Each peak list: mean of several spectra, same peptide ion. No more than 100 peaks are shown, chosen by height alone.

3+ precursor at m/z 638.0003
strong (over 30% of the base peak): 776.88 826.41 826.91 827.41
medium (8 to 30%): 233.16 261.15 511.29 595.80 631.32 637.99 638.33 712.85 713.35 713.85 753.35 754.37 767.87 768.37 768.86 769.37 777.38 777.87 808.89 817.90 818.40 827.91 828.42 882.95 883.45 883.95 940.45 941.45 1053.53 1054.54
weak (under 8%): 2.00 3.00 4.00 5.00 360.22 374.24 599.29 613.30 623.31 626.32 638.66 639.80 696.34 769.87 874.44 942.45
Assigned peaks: 374.24 (y3 +LNK); 511.29 (y4 +H); 626.32 (y5 +D); 754.37 (y6 +Q); 940.45 (y7 +W); 1053.53 (y8 +L); 595.80 (y9^2+ +H); 631.32 (y10^2+ +A); 712.85 (y11^2+ +Y); 776.88 (y12^2+ +Q); 882.95 (y14^2+ +LV); 261.15 (b2 +FL); 360.22 (b3 +V); 826.41 (b13^2+); 767.87 (y12-18^2+); 768.37 (y12-17^2+); 817.90 (b13-17^2+); 874.44 (b14-18^2+); 233.16 (a2); 637.99 (precursor^3+); 638.33 (precursor^3+ iso1); 638.66 (precursor^3+ iso2); 713.35 (y11^2+ iso1); 713.85 (y11^2+ iso2); 768.86 (y12-17^2+ iso1); 769.37 (y12-17^2+ iso2); 769.87 (y12-17^2+ iso3); 777.38 (y12^2+ iso1); 777.87 (y12^2+ iso2); 818.40 (b13-17^2+ iso1); 826.91 (b13^2+ iso1); 827.41 (b13^2+ iso2); 827.91 (b13^2+ iso3); 883.45 (y14^2+ iso1); 883.95 (y14^2+ iso2); 941.45 (y7 iso1); 942.45 (y7 iso2); 1054.54 (y8 iso1)
Peptide: FLVQYAHLWQDHLNK, secure
PTMs: none; Molecular formula: C91H130N24O22; Matched intensity: 93%; Bond coverage: 13 of 14

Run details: Source species: Zea mays. Fragmentation method: CID.